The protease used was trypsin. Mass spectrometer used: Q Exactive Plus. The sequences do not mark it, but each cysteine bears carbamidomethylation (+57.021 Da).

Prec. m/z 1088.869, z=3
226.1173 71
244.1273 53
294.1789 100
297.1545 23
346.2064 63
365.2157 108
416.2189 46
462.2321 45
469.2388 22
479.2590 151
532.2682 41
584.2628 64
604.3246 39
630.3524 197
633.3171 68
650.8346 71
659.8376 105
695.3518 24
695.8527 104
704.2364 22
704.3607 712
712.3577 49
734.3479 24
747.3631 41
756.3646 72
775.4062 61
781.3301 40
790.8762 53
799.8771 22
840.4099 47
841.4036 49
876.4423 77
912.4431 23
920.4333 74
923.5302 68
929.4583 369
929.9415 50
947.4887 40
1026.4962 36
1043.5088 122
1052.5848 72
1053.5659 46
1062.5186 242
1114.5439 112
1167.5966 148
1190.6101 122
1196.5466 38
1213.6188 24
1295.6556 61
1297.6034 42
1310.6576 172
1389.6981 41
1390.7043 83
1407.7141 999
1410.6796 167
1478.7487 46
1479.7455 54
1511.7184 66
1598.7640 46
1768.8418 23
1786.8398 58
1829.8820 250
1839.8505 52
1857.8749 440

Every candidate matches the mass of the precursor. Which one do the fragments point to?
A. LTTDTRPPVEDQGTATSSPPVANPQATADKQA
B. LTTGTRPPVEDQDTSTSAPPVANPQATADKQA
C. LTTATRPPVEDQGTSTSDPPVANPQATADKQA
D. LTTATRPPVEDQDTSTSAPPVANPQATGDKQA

Answer: B

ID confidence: 0.99
Ions assigned:
mz,ion
226.1173,internal PQ
244.1273,internal DK
294.1789,internal PPV
297.1545,internal PQA
346.2064,y3
365.2157,internal APPV
469.2388,internal PQATA
479.2590,internal PPVAN
532.2682,y5
584.2628,internal PQATAD
630.3524,b6
633.3171,y6
695.3518,y14-18(2+)
695.8527,y14-17(2+)
704.3607,y7
747.3631,b14-18(2+)
756.3646,b14(2+)
790.8762,b15-18(2+)
799.8771,b15(2+)
841.4036,b16-18(2+)
912.4431,y9-17
920.4333,b18-18(2+)
923.5302,b9
929.4583,y9
1026.4962,b20(2+)
1043.5088,y10
1052.5848,b10
1114.5439,y11
1167.5966,b11
1213.6188,y12
1295.6556,b12
1310.6576,y13
1389.6981,y14-18
1390.7043,y14-17
1407.7141,y14
1410.6796,b13
1478.7487,y15
1479.7455,y15 13C
1511.7184,b14
1598.7640,b15
1768.8418,b17-18
1786.8398,b17
1829.8820,a18
1839.8505,b18-18
1857.8749,b18